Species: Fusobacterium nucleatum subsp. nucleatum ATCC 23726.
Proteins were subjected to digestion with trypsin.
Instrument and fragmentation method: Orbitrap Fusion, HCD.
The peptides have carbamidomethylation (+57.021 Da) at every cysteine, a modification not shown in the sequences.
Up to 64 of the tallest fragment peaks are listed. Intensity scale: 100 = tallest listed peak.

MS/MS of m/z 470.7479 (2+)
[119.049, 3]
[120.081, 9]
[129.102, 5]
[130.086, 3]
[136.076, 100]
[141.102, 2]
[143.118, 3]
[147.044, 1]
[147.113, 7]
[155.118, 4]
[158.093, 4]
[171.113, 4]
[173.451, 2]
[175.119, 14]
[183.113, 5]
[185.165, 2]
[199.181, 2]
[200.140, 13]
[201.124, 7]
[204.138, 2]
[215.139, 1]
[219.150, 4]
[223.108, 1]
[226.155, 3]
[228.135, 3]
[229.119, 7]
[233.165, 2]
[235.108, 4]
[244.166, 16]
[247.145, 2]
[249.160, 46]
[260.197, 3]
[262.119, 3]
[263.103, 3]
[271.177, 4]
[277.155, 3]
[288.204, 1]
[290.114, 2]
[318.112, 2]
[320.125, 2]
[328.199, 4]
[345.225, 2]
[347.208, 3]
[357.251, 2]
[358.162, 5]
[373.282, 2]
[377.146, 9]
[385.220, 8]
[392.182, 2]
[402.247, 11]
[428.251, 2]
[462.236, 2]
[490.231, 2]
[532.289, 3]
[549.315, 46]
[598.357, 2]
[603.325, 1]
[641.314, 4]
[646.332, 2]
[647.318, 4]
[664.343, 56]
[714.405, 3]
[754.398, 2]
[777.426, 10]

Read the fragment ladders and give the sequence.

The uncharged mass of the precursor at m/z 470.7479 (2+) is 939.481 Da.

y ions, from the C-terminus, starting at water plus a proton (19.018):
y1 175.119: +156.101 = R
y2 288.204: +113.085 = L/I
y3 345.225: +57.021 = G
y4 402.247: +57.022 = G
y5 549.315: +147.068 = F
y6 664.343: +115.028 = D
y7 777.426: +113.083 = L/I
What remains between the final y ion and the whole peptide (MH+)? 163.06 = Y

b fragments, read from the N-terminus, starting with one proton (1.007):
b2 277.155: +276.148 = a gap (could be L/I + Y, in either order)
b3 392.182: +115.027 = D

Spectrum assigned to YIDFGGIR (calc. 939.481 Da). Telling L from I takes more than these masses.

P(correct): 99%
Assignments: [(136.076, "immonium Y"), (664.343, "y(6)"), (249.160, "a(2)"), (549.315, "y(5)"), (175.119, "y(1)"), (402.247, "y(4)"), (777.426, "y(7)"), (120.081, "immonium F"), (377.146, "internal-DFGG"), (385.220, "y(4)-NH3"), (201.124, "internal-ID-CO"), (229.119, "internal-ID"), (235.108, "internal-DF-CO"), (271.177, "y(2)-NH3"), (158.093, "y(1)-NH3"), (647.318, "y(6)-NH3"), (328.199, "y(3)-NH3"), (171.113, "internal-GI"), (143.118, "internal-GI-CO"), (228.135, "internal-GGI"), (262.119, "internal-FGG"), (532.289, "y(5)-NH3"), (277.155, "b(2)"), (263.103, "internal-DF"), (392.182, "b(3)"), (345.225, "y(3)"), (462.236, "precursor-NH3^2+"), (320.125, "internal-DFG"), (646.332, "y(6)-H2O"), (288.204, "y(2)")]